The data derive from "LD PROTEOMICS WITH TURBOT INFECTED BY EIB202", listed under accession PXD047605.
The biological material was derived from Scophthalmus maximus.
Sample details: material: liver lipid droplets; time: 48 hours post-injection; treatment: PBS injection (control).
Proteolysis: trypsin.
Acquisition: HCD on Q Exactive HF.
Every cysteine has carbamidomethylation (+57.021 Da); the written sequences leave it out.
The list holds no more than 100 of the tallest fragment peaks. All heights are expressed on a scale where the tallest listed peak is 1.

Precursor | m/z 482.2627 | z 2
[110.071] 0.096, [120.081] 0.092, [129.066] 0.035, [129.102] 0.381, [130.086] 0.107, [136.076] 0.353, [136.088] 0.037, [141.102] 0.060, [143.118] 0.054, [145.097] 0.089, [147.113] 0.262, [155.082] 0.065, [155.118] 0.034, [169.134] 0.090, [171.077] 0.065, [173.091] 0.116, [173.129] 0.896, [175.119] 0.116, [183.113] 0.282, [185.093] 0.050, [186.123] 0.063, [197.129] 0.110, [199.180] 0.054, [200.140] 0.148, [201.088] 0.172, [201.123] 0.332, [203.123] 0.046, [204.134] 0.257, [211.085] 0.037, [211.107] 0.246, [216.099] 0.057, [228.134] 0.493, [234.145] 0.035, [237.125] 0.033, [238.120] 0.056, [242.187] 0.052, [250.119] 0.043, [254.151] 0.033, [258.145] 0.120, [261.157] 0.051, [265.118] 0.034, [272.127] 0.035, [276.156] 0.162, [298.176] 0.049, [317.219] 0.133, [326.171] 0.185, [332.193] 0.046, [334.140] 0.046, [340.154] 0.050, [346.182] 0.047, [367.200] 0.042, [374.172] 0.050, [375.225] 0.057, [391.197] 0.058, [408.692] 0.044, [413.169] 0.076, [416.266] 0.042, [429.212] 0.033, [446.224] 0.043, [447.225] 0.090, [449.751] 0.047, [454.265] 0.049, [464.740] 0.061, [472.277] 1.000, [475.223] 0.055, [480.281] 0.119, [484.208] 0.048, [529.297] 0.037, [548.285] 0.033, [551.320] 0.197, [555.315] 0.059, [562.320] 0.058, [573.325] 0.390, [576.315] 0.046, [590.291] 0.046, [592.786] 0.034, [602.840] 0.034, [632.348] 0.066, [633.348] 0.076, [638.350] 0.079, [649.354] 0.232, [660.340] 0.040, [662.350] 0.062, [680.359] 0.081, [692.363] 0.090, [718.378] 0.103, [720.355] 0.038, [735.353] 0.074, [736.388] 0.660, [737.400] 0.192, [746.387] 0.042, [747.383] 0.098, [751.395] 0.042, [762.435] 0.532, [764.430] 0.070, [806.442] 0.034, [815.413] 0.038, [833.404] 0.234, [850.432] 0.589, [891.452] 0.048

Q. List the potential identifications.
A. LNYTPVEK
P(correct): 0.99

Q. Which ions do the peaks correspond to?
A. 147.11 [y(1)]; 276.16 [y(2)]; 375.23 [y(3)]; 472.28 [y(4)]; 573.33 [y(5)]; 736.39 [y(6)]; 850.43 [y(7)]; 228.13 [b(2)]; 391.20 [b(3)]; 129.10 [y(1)-H2O]; 130.09 [y(1)-NH3]; 258.15 [y(2)-H2O]; 454.27 [y(4)-H2O]; 555.32 [y(5)-H2O]; 718.38 [y(6)-H2O]; 833.40 [y(7)-NH3]; 211.11 [b(2)-NH3]; 374.17 [b(3)-NH3]; 475.22 [b(4)-NH3]; 200.14 [a(2)]; 169.13 [internal PV-CO]; 197.13 [internal PV]; 237.13 [internal YT-CO]; 265.12 [internal YT]; 298.18 [internal TPV]; 326.17 [internal PVE]; 136.08 [Imm-Y]